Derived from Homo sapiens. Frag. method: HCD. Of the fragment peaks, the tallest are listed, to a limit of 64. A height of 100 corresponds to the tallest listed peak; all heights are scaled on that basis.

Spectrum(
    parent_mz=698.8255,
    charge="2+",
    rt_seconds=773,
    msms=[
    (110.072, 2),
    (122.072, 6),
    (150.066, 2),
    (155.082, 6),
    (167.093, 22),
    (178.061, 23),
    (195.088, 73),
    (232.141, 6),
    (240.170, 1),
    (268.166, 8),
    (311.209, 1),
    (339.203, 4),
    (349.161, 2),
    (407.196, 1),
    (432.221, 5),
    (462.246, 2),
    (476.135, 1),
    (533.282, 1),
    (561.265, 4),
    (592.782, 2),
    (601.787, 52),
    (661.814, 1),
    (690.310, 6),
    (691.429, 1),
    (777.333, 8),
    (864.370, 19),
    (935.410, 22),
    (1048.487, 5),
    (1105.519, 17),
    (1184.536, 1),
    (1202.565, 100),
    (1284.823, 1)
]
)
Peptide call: GHPGLASSEEAEGR (prob. 99%)
Mass error: -1.0 ppm
Cleavages seen: 10 of 13
Organism: Homo sapiens
Measured neutral mass: 1395.636 Da
Residues the ladder does not order: G1-H2, A11-E12, G13-R14
Peak annotations: {"110.072": "imm. H", "155.082": "int PG", "167.093": "a2", "195.088": "b2", "232.141": "y2", "268.166": "int PGL", "339.203": "int PGLA", "349.161": "b4", "432.221": "y4", "462.246": "b5", "533.282": "b6", "561.265": "y5", "592.782": "y12-H2O^2", "601.787": "y12^2", "661.814": "y13-NH3^2", "690.310": "y6", "777.333": "y7", "864.370": "y8", "935.410": "y9", "1048.487": "y10", "1105.519": "y11", "1202.565": "y12"}